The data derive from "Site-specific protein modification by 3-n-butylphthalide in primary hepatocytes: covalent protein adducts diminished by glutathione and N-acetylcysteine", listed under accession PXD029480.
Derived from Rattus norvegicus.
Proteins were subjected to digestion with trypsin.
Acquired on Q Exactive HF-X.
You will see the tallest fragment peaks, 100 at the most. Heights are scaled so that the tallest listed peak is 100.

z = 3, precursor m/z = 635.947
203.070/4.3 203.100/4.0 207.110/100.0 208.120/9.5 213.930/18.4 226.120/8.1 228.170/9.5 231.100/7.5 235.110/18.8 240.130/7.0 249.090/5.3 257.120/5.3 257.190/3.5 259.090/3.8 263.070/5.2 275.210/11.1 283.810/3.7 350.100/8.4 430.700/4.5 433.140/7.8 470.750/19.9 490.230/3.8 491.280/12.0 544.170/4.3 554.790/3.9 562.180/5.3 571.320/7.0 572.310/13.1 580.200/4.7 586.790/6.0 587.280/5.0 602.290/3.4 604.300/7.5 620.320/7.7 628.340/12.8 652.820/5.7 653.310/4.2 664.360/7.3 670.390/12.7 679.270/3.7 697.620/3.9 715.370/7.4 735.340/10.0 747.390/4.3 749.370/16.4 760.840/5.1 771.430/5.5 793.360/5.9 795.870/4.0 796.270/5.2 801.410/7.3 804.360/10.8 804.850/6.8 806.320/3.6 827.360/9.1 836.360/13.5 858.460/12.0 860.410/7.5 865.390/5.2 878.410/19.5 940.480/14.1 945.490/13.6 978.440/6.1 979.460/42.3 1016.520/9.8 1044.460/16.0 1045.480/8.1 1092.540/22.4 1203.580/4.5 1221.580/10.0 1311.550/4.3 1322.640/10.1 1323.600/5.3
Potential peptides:
#1 AYSDM[Oxidation]TELTEEESEKK	confident, 99%
Matched intensity: 50% | Protein: Regulator of microtubule dynamics protein 3 (Rmdn3, Q66H15) | Location: 284-299 | Organism: Rattus norvegicus | Order not fixed by the main ion series: A1-Y2, S3-D4, S13-E14
Peak identities:
275.210 y2
491.280 y4
620.320 y5
749.370 y6
878.410 y7
979.460 y8
490.230 y8++
1092.540 y9
1221.580 y10
1322.640 y11
735.340 y12++
836.360 y14++
235.110 b2
860.410 y7-H2O
430.700 y7-H2O++
1203.580 y10-H2O
602.290 y10-H2O++
652.820 y11-H2O++
653.310 y11-NH3++
827.360 y14-H2O++
796.270 b7-H2O
207.110 a2
249.090 M[Oxidation]T internal
259.090 EE internal
263.070 DM[Oxidation] internal
350.100 SDM[Oxidation] internal